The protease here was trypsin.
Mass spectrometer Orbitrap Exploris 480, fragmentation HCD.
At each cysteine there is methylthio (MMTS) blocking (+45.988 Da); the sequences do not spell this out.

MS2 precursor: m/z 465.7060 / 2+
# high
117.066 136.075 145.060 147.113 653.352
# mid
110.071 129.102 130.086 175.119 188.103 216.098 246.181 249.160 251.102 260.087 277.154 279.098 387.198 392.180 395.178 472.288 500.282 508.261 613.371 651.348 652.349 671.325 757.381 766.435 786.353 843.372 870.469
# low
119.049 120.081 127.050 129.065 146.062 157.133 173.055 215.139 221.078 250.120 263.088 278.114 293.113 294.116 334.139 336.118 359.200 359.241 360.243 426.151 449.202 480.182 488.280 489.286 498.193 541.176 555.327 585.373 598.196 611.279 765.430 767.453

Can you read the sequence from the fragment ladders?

The uncharged mass of the precursor at m/z 465.7060 (2+) is 929.397 Da.

In the y series, reading runs from the C-terminus and begins at water plus a proton (19.018):
y1 147.113: +128.095 = K
y2 246.181: +99.068 = V
y3 395.178: +148.997 = C(+45.99)
y4 508.261: +113.083 = L/I
y5 671.325: +163.064 = Y
y6 786.353: +115.028 = D
y7 843.372: +57.019 = G
Beyond the last y ion, up to the whole peptide (MH+): 87.03 = S

b series, reading in from the N-terminus, initial value a proton (1.007):
b2 145.060: +144.053 = a gap consistent with G + S
b3 260.087: +115.027 = D

The peptide comes out as SGDYLCVK, calculated mass 929.399 Da. The ladders do not distinguish L from I.

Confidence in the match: 0.99
Ions assigned: 136.08 -> immonium Y, 145.06 -> b2, 117.07 -> a2, 147.11 -> y1, 249.16 -> internal YL-CO, 395.18 -> y3, 129.10 -> y1-H2O, 671.33 -> y5, 508.26 -> y4, 260.09 -> b3, 786.35 -> y6, 843.37 -> y7, 130.09 -> y1-NH3, 246.18 -> y2, 277.15 -> internal YL, 392.18 -> internal DYL, 251.10 -> internal DY-CO, 279.10 -> internal DY, 426.15 -> internal YLC, 336.12 -> internal GDY, 263.09 -> internal LC, 541.18 -> internal DYLC, 449.20 -> internal GDYL, 127.05 -> b2-H2O, 146.06 -> b2 isotope, 173.06 -> internal GD
Looks chimeric with: RTEIITNYLSDHSAIK (4+, m/z 466.00): 387.20 -> b3, 500.28 -> b4, 555.33 -> y5, 757.38 -> y7, 870.47 -> y8